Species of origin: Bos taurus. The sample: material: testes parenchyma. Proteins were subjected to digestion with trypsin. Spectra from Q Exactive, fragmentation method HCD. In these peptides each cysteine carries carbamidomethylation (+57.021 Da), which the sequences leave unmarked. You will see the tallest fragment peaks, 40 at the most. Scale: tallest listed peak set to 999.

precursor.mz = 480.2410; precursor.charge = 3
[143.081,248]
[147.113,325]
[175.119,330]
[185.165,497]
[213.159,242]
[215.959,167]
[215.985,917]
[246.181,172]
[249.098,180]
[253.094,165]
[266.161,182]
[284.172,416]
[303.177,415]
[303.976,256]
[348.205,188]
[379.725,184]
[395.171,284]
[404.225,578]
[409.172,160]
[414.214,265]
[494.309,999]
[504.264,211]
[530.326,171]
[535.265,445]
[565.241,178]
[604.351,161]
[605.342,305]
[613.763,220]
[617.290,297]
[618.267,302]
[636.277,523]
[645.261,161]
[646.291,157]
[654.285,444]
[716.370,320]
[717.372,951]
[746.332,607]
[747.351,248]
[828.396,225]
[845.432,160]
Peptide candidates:
1. EHQTSAYQPLHK [almost certain]
Mods: none | Error: +0.8 ppm | Share of listed intensity explained: 33% | Cleavages seen: 5 of 11 | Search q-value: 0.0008 | Source protein: Abscission/NoCut checkpoint regulator (ZFYVE19, A0A3Q1M5L8) | Residues: 436-447 | Taxon: Bos taurus | Precursor neutral mass: 1437.701 Da
Peak assignments: y1 at 147.113; b2-H2O at 249.098; y2-H2O at 266.161; y2 at 284.172; y5-NH3++ at 303.177; internal PLH at 348.205; b3 at 395.171; y4 at 494.309; b5-H2O at 565.241; y5-NH3 at 605.342; b6-H2O at 636.277; b6 at 654.285